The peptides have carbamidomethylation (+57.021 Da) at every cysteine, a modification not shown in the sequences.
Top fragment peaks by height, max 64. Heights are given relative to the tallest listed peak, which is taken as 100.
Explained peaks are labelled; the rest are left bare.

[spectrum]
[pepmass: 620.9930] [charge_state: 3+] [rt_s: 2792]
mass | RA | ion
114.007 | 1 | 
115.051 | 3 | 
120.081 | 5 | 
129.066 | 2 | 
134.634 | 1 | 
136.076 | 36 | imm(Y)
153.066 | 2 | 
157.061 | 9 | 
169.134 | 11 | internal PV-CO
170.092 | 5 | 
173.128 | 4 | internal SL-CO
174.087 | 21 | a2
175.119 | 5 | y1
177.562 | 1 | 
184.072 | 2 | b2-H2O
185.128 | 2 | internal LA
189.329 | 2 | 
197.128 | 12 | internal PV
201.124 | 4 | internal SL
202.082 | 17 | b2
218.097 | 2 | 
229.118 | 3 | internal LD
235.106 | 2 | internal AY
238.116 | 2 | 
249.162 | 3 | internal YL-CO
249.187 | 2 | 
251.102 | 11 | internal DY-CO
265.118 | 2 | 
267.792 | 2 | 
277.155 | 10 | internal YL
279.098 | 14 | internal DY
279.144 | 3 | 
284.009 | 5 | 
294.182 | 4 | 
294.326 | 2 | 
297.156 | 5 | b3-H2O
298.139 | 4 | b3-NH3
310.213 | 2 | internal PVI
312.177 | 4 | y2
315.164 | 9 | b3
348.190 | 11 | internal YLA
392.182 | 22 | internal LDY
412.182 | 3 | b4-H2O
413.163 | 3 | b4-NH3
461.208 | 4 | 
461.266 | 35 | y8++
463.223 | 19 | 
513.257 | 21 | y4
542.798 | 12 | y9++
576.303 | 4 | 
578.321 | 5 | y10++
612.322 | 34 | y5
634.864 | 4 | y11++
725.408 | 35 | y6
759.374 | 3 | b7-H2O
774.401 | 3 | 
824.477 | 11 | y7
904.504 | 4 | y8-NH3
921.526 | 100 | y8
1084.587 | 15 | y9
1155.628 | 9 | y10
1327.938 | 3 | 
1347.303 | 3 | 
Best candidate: NSLDYLAYPVIVSNHR (confidence 99%)
PTMs: none; Chemical formula: C84H129N23O25; Monoisotopic mass: 1859.9530 Da; Intensity explained: 85%; Source protein: Sperm axonemal maintenance protein CFAP97D1 (CFAP97D1, B2RV13); Protein's organism: Homo sapiens; Measured neutral mass: 1859.957 Da

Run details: Source organism: Homo sapiens. Fragmentation used: HCD.